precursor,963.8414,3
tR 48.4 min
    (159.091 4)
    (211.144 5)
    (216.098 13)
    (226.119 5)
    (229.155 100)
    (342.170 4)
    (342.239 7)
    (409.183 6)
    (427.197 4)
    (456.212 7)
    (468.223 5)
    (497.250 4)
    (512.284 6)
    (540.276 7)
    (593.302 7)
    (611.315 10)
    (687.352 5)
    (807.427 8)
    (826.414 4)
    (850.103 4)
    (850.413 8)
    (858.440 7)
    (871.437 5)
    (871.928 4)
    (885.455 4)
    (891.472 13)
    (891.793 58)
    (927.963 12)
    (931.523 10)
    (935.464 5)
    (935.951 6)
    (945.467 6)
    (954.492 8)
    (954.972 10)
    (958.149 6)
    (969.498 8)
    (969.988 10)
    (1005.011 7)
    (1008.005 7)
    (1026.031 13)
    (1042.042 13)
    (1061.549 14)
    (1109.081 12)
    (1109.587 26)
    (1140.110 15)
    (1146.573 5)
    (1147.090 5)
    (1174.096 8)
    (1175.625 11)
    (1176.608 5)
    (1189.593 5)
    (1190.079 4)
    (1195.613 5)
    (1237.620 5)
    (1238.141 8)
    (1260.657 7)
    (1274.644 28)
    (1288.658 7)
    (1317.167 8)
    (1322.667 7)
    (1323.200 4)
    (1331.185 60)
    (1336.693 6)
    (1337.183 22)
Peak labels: 229.155 = y2; 342.239 = y3; 1042.042 = y20++; 1140.110 = y22++; 1175.625 = y23++; 1260.657 = y25++; 427.197 = b5; 540.276 = b6; 611.315 = b7; 807.427 = b9; 1189.593 = b24++; 1274.644 = b26++; 1331.185 = b27++; 211.144 = y2-H2O; 409.183 = b5-H2O; 593.302 = b7-H2O; 969.498 = b19-H2O++; 969.988 = b19-NH3++; 1322.667 = b27-NH3++; 512.284 = a6; 958.149 = prec-NH3+++; 226.119 = int(PQ); 159.091 = imm(W)
Possible identities:
  SGPQGIAPVPPPRDLSWEAGHGGNVALPL | fairly high
Theoretical neutral mass: 2888.4933 Da
Matched intensity: 48%
Backbone bonds with an ion: 8 of 28
Precursor neutral mass: 2888.502 Da

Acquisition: Recorded for this sample: run type: standard. How were the ions fragmented? By HCD. Material: synthetic peptides.